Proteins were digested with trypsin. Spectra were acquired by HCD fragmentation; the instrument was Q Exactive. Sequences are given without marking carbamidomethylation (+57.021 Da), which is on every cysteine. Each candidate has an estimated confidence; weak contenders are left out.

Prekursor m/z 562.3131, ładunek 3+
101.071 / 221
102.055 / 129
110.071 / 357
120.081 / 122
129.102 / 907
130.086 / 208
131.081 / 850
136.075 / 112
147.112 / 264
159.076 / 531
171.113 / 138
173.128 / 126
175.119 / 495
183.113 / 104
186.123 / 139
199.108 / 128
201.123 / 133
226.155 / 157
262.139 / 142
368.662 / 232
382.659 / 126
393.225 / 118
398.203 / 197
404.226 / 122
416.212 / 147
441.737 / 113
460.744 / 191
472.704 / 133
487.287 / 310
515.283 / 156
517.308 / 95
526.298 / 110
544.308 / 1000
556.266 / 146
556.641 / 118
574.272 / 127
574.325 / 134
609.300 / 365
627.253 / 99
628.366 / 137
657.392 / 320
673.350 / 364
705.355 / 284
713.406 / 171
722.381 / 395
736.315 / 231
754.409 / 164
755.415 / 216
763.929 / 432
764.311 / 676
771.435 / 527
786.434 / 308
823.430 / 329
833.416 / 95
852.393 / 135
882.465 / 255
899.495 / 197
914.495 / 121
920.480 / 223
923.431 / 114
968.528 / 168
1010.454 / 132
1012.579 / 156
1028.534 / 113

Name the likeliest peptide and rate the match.
  SATGKEVLQNLGPKDK (99%)

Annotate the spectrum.
imm. Q (101.071), imm. E (102.055), y1-H2O (129.102), y1-NH3 (130.086), a2 (131.081), y1 (147.112), b2 (159.076), internal LG (171.113), internal GK (186.123), internal PK (226.155), y2 (262.139), internal GPKD (398.203), internal TGKE (416.212), y8-NH3++ (441.737), y4 (487.287), y5-H2O (526.298), y5 (544.308), b6-H2O (556.266), p-NH3+++ (556.641), y6 (657.392), b7 (673.350), y13++ (713.406), y7-NH3 (754.409), y14-NH3++ (755.415), y14++ (763.929), y7 (771.435), b8 (786.434), y8-NH3 (882.465), y8 (899.495), b9 (914.495), y9 (1012.579), b10 (1028.534)